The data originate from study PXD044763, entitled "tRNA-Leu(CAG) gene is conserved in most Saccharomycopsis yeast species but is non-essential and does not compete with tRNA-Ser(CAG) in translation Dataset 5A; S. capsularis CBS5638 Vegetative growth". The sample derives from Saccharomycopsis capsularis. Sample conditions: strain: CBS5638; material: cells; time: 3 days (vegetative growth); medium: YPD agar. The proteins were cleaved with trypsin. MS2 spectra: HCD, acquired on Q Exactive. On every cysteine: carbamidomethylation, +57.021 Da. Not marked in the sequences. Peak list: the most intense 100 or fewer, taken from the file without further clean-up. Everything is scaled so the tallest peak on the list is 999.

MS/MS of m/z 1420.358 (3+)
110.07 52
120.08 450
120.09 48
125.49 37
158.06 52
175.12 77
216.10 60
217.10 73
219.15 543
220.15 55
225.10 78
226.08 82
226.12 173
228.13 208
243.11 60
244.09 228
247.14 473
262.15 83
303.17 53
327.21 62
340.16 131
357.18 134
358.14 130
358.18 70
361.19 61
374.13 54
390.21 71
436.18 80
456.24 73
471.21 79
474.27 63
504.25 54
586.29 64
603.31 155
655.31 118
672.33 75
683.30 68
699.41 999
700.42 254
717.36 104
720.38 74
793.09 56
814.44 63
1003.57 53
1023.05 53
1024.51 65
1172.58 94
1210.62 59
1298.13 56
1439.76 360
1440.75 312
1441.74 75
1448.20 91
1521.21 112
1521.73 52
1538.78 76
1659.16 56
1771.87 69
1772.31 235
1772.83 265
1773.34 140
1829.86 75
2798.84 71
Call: FVLNENPQNYFAEVEQAAFSPSHTVPGIEASADPVLQSR
Probability correct: 0.90
Modifications: none
Theoretical neutral mass: 4258.0607 Da
Bond coverage: 12 of 38
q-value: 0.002
Neutral mass: 4258.052 Da
Residues the ladder does not order: F1-V2, L3-N4, P7-F19, S20-V25, P26-I28, E29-A32, P34-L36
Peak identities: 175.12 (y1) | 262.15 (y2) | 390.21 (y3) | 699.41 (y6) | 814.44 (y7) | 1172.58 (y11) | 1439.76 (y14) | 720.38 (y14++) | 1024.51 (y20++) | 1771.87 (y33++) | 247.14 (b2) | 474.27 (b4) | 603.31 (b5) | 717.36 (b6) | 586.29 (b5-NH3) | 1772.31 (b33-NH3++) | 219.15 (a2) | 216.10 (int(QS)) | 225.10 (int(SH)) | 226.08 (int(NE-H2O)) | 226.12 (int(PQ)) | 228.13 (int(LN)) | 243.11 (int(QN)) | 244.09 (int(NE)) | 340.16 (int(NPQ)) | 357.18 (int(LNE)) | 358.14 (int(NEN)) | 456.24 (int(VLNE)) | 110.07 (imm(H)) | 120.08 (imm(F)) | 220.15 (a2 iso1) | 358.18 (int(LNE) iso1) | 700.42 (y6 iso1) | 1440.75 (y14 iso1) | 1441.74 (y14 iso2) | 1772.83 (b33-NH3++ iso1) | 1773.34 (b33-NH3++ iso2)